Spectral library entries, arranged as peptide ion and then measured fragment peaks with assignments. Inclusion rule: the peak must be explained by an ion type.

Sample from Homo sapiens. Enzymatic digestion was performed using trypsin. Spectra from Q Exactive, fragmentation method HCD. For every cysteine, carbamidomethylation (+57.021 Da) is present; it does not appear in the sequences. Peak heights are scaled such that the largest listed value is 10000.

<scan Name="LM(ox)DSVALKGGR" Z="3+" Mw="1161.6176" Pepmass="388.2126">
<mass>104.0526 158.0920 159.1123 175.0708 175.1186 187.1074 197.1278 200.6180 203.0658 209.1314 240.1334 242.1854 258.1442 261.1259 263.0691 265.6734 272.1350 284.1239 289.1612 301.1920 302.1337 332.0905 350.1009 350.7260 366.8797 373.1711 394.2422 400.2282 417.2557 442.7501 451.7546 493.2725 498.2541 525.2721 530.3393 569.2910 584.3488 601.3762 700.4437 787.4752 902.5027</mass>
<height>393 459 580 438 2205 577 1296 769 794 777 620 490 999 579 2476 624 464 1580 8315 2244 1155 831 980 731 904 950 2034 534 7686 554 2296 1698 476 1316 5356 1165 412 10000 2771 2024 992</height>
<ann>"immonium M" "y(1)-NH3" "internal SV-CO" "internal DS-CO" "y(1)" "internal SV" "b(2)-CH4SO" "y(4)-NH3 2+" "internal DS" "y(4) 2+" "internal SVA-H2O" "internal LK" "internal SVA" "b(2)" "internal M(ox)D" "y(5) 2+" "y(3)-NH3" "internal DSV-H2O" "y(3)" "y(6) 2+" "internal DSV" "internal M(ox)DS-H2O" "internal M(ox)DS" "y(7) 2+" "prec-CH4SO 3+" "internal DSVA" "y(8) 2+" "y(4)-NH3" "y(4)" "y(9)-H2O 2+" "y(9) 2+" "y(10)-CH4SO 2+" "b(5)-CH4SO" "y(10) 2+" "y(5)" "b(6)-CH4SO" "y(6)-NH3" "y(6)" "y(7)" "y(8)" "y(9)"</ann>
</scan>
How sure: confident, 99%